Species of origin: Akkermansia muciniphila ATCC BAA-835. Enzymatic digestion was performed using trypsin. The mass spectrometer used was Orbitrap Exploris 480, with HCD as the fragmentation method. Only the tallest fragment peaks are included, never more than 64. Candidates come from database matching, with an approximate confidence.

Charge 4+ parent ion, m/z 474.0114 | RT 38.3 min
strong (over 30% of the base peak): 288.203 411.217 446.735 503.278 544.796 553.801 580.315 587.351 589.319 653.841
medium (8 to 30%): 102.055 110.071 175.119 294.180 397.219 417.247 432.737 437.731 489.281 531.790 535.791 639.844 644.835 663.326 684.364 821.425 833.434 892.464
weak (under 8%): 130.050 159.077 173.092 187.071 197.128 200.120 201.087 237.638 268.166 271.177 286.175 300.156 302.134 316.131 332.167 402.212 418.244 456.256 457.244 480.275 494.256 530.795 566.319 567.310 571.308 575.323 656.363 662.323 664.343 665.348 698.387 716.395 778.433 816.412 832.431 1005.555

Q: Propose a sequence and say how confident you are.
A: EADRIVHALTAELGELR [99%]

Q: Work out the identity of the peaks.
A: [(102.055, "a1"), (110.071, "imm. H"), (159.077, "internal-AD-CO"), (173.092, "a2"), (175.119, "y1"), (187.071, "internal-AD"), (200.120, "y3-H2O++"), (201.087, "b2"), (237.638, "y4++"), (268.166, "internal-ALT-H2O"), (271.177, "y2-NH3"), (286.175, "internal-ALT"), (288.203, "y2"), (294.180, "y5++"), (300.156, "internal-ELG"), (302.134, "internal-TAE"), (402.212, "b7-H2O++"), (411.217, "b7++"), (417.247, "y3"), (437.731, "b8-H2O++"), (446.735, "b8++"), (456.256, "y4-H2O"), (457.244, "y4-NH3"), (503.278, "b9++"), (544.796, "b10-H2O++"), (553.801, "b10++"), (580.315, "b11-H2O++"), (587.351, "y5"), (589.319, "b11++"), (644.835, "b12-H2O++"), (653.841, "b12++"), (684.364, "b6"), (698.387, "y6-H2O"), (716.395, "y6"), (821.425, "b7"), (892.464, "b8"), (1005.555, "b9")]

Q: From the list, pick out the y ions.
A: y1, y2, y3, y4, y5 and y6.

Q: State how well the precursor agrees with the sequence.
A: Since the calculated m/z is 474.0102, the error works out to +2.6 ppm.

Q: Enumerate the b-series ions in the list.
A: b2, b6, b7, b8, b9, b10, b11 and b12.

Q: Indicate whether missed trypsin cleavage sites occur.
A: It contains 1, located after R4.